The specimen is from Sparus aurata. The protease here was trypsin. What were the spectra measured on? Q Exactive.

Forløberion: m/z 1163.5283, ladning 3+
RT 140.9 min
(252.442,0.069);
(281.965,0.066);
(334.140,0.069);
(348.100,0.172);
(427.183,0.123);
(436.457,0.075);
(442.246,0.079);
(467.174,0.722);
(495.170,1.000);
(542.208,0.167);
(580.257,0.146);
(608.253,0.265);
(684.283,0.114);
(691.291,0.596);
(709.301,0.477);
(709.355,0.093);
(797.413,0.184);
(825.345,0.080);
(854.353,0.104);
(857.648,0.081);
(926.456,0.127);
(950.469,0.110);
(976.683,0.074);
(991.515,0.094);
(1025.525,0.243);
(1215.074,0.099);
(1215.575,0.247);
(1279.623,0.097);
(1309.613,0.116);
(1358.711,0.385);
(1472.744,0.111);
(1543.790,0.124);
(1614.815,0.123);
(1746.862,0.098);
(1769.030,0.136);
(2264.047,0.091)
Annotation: b4 at 495.170, a4 at 467.174, b6-18 at 691.291, b6 at 709.301, y12 at 1358.711, b5 at 608.253, y23^2 13C at 1215.575, y9 at 1025.525, y7 at 797.413, b3 at 348.100, internal PEEAD at 542.208, a5 at 580.257, y8 at 926.456, y14 at 1543.790, y15 at 1614.815, internal PEEA at 427.183, y13 at 1472.744, b7-18 at 854.353, y23^2 at 1215.074
Candidate peptides:
  C[Pyro-carbamidomethyl]FGFITYSTPEEADAAMAANPHVVEGHDVELK (prob. 40%)
  something else (prob. 60%)
Precursor neutral mass: 3487.563 Da